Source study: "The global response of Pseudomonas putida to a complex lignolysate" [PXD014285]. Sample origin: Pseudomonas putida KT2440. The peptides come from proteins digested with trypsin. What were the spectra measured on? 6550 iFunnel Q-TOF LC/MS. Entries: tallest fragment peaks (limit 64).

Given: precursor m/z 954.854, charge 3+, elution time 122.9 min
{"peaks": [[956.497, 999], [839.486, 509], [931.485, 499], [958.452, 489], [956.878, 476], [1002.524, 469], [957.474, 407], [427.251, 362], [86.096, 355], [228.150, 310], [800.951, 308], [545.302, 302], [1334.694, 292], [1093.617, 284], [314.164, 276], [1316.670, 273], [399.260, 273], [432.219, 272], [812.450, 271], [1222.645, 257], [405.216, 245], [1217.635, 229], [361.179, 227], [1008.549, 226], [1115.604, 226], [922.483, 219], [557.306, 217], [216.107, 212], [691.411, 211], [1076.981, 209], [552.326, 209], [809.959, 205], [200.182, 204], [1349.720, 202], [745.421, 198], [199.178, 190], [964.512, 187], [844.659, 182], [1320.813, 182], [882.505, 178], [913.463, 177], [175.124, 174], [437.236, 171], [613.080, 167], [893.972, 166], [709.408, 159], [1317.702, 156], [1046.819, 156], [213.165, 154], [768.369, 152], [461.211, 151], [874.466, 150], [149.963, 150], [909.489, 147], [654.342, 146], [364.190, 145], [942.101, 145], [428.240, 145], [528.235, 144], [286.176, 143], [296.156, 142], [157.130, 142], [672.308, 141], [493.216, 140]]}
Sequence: LAELVVDVPSLLANLAELAGESLLAGER [90%]
PTMs: none
Formula: C127H216N32O42
Calculated monoisotopic mass: 2861.5750 Da
Share of listed intensity explained: 28%
Cleavages seen: 10 of 27
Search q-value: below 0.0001
Source protein: FAD dependent oxidoreductase domain-containing protein (PP_4931, Q88D96)
Position in protein: 149-176
Measured neutral mass: 2861.540 Da
Residues the ladder does not order: L1-L4, V5-V8, P9-E17, S22-L23, G26-R28
Explained peaks: imm(L/I) = 86.096; a3 = 286.176; b3-18 = 296.156; y3 = 361.179; a4 = 399.260; b4 = 427.251; y4 = 432.219; y5 = 545.302; y7 = 745.421; b8 = 839.486; y8 = 874.466; y9-18 = 913.463; y9 = 931.485; y10 = 1002.524; y11 = 1115.604